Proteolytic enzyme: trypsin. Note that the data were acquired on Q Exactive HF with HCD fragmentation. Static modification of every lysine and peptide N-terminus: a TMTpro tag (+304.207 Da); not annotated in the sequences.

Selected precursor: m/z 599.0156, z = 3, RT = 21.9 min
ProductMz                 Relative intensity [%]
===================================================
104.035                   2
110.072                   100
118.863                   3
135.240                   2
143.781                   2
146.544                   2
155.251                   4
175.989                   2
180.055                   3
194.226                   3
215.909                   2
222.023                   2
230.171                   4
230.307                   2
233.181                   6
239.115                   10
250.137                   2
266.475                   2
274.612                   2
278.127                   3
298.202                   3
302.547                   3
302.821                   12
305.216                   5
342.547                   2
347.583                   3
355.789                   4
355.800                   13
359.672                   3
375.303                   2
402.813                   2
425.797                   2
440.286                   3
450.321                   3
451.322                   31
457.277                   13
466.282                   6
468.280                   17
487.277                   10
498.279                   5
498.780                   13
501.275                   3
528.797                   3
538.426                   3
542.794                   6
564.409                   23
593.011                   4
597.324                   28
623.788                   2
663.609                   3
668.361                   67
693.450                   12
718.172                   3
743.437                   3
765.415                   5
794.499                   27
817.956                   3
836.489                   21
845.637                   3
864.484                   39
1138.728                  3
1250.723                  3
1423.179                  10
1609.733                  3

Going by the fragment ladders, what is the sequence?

At charge 3+, a precursor m/z of 599.0156 gives a neutral mass of 1794.025 Da.

y series | from C-terminus | start H2O + H+ (19.018):
y1 451.322: +432.304 = K(+304.21)
y2 564.409: +113.087 = L/I
y3 693.450: +129.041 = E
y4 794.499: +101.049 = T
Difference between MH+ and the last y ion: 1000.53 = an unresolved gap

b series, N-terminal end first, starting from the mass of a proton (1.007):
b1 468.280: +467.273 = Y with the terminal +304.21
b2 597.324: +129.044 = E
b3 668.361: +71.037 = A
b4 765.415: +97.054 = P
b5 864.484: +99.069 = V

Between the cleavages of b 864.484 and y 794.499, by the precursor mass: 137.06 = H

It matches YEAPVHTEIK, which is 1794.017 Da by calculation. These steps cannot tell L from I.

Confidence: 99%
What each peak is:
451.322: y1
564.409: y2
693.450: y3
794.499: y4
466.282: y5^2
468.280: b1
597.324: b2
668.361: b3
765.415: b4
864.484: b5
501.275: b6^2
457.277: y5-H2O^2
542.794: b7-H2O^2
440.286: a1
836.489: a5
593.011: parent-H2O^3
239.115: internal HT
110.072: Imm-H
305.216: tag ion